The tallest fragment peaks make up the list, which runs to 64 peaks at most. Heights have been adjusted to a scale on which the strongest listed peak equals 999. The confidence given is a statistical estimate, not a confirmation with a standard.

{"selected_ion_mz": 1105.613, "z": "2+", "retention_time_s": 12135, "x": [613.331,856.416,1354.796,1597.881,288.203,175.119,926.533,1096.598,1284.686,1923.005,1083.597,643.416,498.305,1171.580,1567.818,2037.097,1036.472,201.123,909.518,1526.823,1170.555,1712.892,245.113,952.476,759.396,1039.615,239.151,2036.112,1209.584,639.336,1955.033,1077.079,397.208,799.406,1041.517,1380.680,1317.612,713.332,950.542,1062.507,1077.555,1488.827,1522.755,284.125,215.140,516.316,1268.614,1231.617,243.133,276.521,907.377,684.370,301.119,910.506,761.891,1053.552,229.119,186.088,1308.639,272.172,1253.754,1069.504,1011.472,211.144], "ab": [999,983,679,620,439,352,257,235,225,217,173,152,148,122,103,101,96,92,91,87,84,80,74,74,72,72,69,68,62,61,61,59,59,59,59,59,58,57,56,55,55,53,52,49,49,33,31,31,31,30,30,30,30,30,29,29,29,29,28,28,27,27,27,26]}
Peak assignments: 175.119 is y1 | 211.144 is int. LP | 215.140 is int. TL | 239.151 is b2-NH3 | 243.133 is int. IE | 284.125 is int. PGE | 288.203 is y2 | 397.208 is int. LPGE | 498.305 is b4 | 613.331 is b5 | 639.336 is int. PGELIE | 643.416 is y5 | 684.370 is b6 | 856.416 is b8 | 926.533 is y8 | 1039.615 is y9 | 1096.598 is prec-H2O^2+ | 1253.754 is y11 | 1284.686 is b12 | 1354.796 is y12 | 1597.881 is y15 | 1712.892 is y16 | 1923.005 is b18 | 1955.033 is y18 | 2036.112 is b19
Ranked matches: {"VRIEDAGDTTLLPGELIELR": "about even", "VRIEDAGDTTLLPGELIEIR": "about even"}

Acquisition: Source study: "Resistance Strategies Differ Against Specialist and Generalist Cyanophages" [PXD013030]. Experimental condition: organism: Synechococcus; treatment: cyanophage infection. Digestion: trypsin. Fragmentation: HCD; instrument: Q Exactive.